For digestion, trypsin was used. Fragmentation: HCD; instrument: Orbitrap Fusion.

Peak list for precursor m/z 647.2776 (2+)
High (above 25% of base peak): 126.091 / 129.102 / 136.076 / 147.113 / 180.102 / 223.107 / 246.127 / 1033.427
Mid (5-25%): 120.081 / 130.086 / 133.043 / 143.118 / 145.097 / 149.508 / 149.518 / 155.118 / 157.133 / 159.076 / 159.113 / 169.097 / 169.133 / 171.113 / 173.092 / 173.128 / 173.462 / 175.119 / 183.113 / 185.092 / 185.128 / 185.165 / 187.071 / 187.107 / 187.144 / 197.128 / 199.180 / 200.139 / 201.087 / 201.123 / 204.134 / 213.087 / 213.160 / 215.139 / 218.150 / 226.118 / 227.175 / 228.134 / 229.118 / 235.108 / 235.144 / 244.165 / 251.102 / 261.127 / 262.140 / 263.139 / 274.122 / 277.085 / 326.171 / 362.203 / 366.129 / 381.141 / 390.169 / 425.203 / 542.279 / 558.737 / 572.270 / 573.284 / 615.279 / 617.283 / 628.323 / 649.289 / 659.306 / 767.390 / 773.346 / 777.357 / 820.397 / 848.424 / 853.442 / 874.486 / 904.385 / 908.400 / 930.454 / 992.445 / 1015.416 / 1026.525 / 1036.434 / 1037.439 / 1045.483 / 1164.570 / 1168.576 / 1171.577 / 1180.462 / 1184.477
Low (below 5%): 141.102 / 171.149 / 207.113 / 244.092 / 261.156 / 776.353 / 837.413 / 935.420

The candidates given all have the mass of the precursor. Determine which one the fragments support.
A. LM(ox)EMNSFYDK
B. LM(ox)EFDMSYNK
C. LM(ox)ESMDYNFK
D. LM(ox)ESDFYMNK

A. The b and y ions that match come to 11 for A, 7 for B, 6 for C and 7 for D.

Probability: 99%
Explained peaks: 120.08 [Imm-F], 129.10 [y_1-H2O], 130.09 [y_1-NH3], 136.08 [Imm-Y], 147.11 [y_1], 197.13 [b_2-CH4SO], 261.13 [b_2], 262.14 [y_2], 326.17 [b_3-CH4SO], 390.17 [b_3], 425.20 [y_3], 572.27 [y_4], 615.28 [precursor-CH4SO²⁺], 659.31 [y_5], 773.35 [y_6], 904.39 [y_7], 1015.42 [y_8-H2O], 1033.43 [y_8], 1180.46 [y_9]